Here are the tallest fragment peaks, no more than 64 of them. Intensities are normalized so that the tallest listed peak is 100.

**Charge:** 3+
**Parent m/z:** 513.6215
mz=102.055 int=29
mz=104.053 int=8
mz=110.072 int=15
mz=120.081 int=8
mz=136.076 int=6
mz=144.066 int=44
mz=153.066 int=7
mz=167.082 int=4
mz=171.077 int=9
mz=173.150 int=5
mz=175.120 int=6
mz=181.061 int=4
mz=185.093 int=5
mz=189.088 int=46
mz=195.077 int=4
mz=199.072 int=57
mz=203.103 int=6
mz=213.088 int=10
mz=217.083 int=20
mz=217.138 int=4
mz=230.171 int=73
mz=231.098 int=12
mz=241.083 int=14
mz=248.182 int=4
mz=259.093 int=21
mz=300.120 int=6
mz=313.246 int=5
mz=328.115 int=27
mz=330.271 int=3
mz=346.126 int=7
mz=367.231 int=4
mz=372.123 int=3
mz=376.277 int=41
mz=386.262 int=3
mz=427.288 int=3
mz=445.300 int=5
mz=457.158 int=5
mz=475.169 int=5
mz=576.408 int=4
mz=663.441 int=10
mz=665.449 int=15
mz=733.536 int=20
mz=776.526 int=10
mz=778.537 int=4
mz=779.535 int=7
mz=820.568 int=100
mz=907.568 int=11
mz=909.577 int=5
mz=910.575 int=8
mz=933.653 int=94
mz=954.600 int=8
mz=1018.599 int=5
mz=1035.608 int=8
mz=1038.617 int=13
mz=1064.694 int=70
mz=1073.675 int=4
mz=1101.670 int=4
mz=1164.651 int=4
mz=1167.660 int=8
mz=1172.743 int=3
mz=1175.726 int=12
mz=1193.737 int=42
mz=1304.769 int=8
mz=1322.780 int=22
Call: DTEEMLSK(+229.16)K(+229.16)
ID confidence: confident
Modifications: a TMT 6/10/11-plex tag on K8 and a TMT 6/10/11-plex tag on K9; Elemental formula: C60[13C]8H117N13[15N]2O22S; Backbone bonds with an ion: 7 of 8; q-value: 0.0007; Protein: Charged multivesicular body protein 4b (CHMP4B, Q9H444); Species: Homo sapiens; Neutral mass: 1537.843 Da
What each peak is:
mz,ion
820.568,y3
933.653,y4
230.171,intact tag
1064.694,y5
199.072,b2-H2O
189.088,a2
1193.737,y6
376.277,y1
102.055,immonium E
328.115,b3-H2O
1322.780,y7
259.093,int(EE)
217.083,b2
733.536,y2
241.083,int(EE-H2O)
231.098,int(TE)
1175.726,y6-H2O
213.088,int(TE-H2O)
104.053,immonium M
1304.769,y7-H2O
346.126,b3
203.103,int(TE-CO)
475.169,b4
445.300,int(SK(+229.16))
457.158,b4-H2O
427.288,int(SK(+229.16)-H2O)

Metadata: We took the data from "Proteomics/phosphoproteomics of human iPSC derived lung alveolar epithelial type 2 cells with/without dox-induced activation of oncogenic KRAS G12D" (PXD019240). The sample analysed here came from Homo sapiens. Experimental condition: strain: iPSC line with NKX2-1 GFP and SFTPC tdTomato reporters; material: iPSC-derived alveolar epithelial type 2 cells; genotype: doxycycline-inducible KRAS G12D in AAVS1; extract: whole proteome; tmt mix: doxycycline vs vehicle. The proteins had been digested by trypsin. For these measurements the instrument was Q Exactive HF-X. Processing: isotope clusters collapsed and converted to charge 1; other peaks left as measured.